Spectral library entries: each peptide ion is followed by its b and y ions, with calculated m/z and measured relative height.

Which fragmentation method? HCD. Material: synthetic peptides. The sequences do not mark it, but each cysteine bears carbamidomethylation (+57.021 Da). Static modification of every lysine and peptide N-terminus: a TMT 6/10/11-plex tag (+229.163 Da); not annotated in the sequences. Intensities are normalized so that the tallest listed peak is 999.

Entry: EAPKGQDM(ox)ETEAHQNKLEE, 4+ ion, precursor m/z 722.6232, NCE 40
148.060 = 30 "y(1)"; 359.213 = 470 "b(1)"; 430.250 = 370 "b(2)"; 431.248 = 60 "y(5)^2"; 442.784 = 430 "b(4)^2";
471.295 = 110 "b(5)^2"; 495.277 = 20 "y(6)^2"; 527.303 = 20 "b(3)"; 535.324 = 240 "b(6)^2"; 563.806 = 270 "y(7)^2";
592.837 = 999 "b(7)^2"; 599.325 = 80 "y(8)^2"; 633.649 = 10 "b(13)^3"; 663.846 = 20 "y(9)^2"; 666.355 = 70 "b(8)^2";
676.335 = 20 "b(14)^3"; 730.876 = 80 "b(9)^2"; 747.445 = 130 "y(4)"; 778.891 = 10 "y(11)^2"; 781.400 = 50 "b(10)^2";
845.922 = 170 "b(11)^2"; 861.488 = 330 "y(5)"; 881.440 = 120 "b(12)^2"; 989.547 = 220 "y(6)"; 1126.605 = 50 "y(7)";
1197.642 = 20 "y(8)"

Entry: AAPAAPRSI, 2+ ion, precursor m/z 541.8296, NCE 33
132.102 = 30 "y(1)"; 219.134 = 110 "y(2)"; 301.207 = 589 "b(1)"; 356.211 = 30 "y(7)^2"; 372.244 = 789 "b(2)";
375.235 = 10 "y(3)"; 432.766 = 569 "b(7)^2"; 469.297 = 20 "b(3)"; 472.288 = 130 "y(4)"; 476.282 = 150 "b(8)^2";
540.334 = 400 "b(4)"; 543.325 = 50 "y(5)"; 611.371 = 999 "b(5)"; 614.362 = 40 "y(6)"; 708.424 = 10 "b(6)";
711.415 = 569 "y(7)"; 782.452 = 300 "y(8)"

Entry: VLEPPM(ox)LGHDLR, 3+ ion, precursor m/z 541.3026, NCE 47
175.119 = 240 "y(1)"; 270.648 = 40 "y(4)^2"; 288.203 = 789 "y(2)"; 299.159 = 20 "y(5)^2"; 329.239 = 569 "b(1)";
403.230 = 80 "y(3)"; 442.323 = 619 "b(2)"; 540.289 = 50 "y(4)"; 571.365 = 999 "b(3)"; 597.310 = 150 "y(5)";
668.418 = 100 "b(4)"; 710.394 = 100 "y(6)"

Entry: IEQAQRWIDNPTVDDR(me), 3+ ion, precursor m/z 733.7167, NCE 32
189.135 = 440 "y(1)"; 304.162 = 999 "y(2)"; 343.254 = 80 "b(1)"; 358.682 = 30 "y(6)^2"; 419.188 = 30 "y(3)";
472.297 = 80 "b(2)"; 478.280 = 130 "b(6)^2"; 571.319 = 30 "b(7)^2"; 600.355 = 40 "b(3)"; 619.305 = 30 "y(5)";
627.861 = 50 "b(8)^2"; 671.393 = 60 "b(4)"; 685.375 = 699 "b(9)^2"; 716.357 = 130 "y(6)"; 742.396 = 130 "b(10)^2";
799.451 = 30 "b(5)"; 830.400 = 320 "y(7)"; 841.447 = 40 "b(12)^2"; 928.948 = 20 "y(15)^2"; 945.427 = 60 "y(8)";
948.494 = 280 "b(14)^2"; 1006.008 = 80 "b(15)^2"; 1058.511 = 20 "y(9)"; 1244.591 = 20 "y(10)"

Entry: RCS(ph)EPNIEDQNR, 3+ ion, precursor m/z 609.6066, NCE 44
175.119 = 999 "y(1)"; 193.639 = 190 "b(1)^2"; 273.655 = 150 "b(2)^2"; 289.162 = 110 "y(2)"; 386.271 = 130 "b(1)";
417.220 = 619 "y(3)"; 532.247 = 200 "y(4)"; 661.290 = 330 "y(5)"; 774.374 = 170 "y(6)"; 888.417 = 110 "y(7)";
985.470 = 200 "y(8)"